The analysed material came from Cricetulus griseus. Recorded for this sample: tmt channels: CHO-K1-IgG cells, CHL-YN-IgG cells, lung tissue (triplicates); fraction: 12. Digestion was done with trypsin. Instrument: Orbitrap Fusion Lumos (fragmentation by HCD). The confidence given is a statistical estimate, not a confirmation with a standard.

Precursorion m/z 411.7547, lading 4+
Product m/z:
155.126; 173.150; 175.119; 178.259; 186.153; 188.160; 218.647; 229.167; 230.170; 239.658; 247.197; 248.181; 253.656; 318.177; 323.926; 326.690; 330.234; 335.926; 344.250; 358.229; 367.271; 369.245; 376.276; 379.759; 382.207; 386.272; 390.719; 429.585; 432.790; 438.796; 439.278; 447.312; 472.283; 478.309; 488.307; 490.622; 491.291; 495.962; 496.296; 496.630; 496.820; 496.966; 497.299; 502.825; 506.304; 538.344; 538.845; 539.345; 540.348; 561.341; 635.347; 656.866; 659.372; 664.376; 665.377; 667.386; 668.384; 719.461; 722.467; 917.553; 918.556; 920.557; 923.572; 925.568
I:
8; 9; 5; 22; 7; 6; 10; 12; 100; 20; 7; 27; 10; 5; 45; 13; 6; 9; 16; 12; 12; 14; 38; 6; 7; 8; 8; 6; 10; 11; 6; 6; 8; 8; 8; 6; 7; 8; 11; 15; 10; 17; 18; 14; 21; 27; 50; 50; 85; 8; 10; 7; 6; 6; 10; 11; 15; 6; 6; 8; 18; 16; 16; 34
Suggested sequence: (tmt)-RHEQMK(tmt)K(tmt)
Probability correct: 0.99
Close rivals: none in contention
Modified residues: a TMT 6/10/11-plex tag on the N-terminus, a TMT 6/10/11-plex tag on K6 and a TMT 6/10/11-plex tag on K7 | Molecular formula: C63[13C]12H129N18[15N]3O17S | Calculated monoisotopic mass: 1642.9910 Da | Error: -0.8 ppm | Matched intensity: 26% | Observed mass: 1642.990 Da | Residues whose order the peaks leave open: none
Fragment annotation:
ion	m/z
tag ion	230.170
b2-NH3^2+	253.656
b3-NH3^2+	318.177
b3^2+	326.690
y2^2+	367.271
y1	376.276
b4-NH3^2+	382.207
b1	386.272
b4^2+	390.719
y3^2+	432.790
y4-NH3^2+	488.307
y4^2+	496.820
b2-NH3	506.304
y5^2+	561.341
b3-NH3	635.347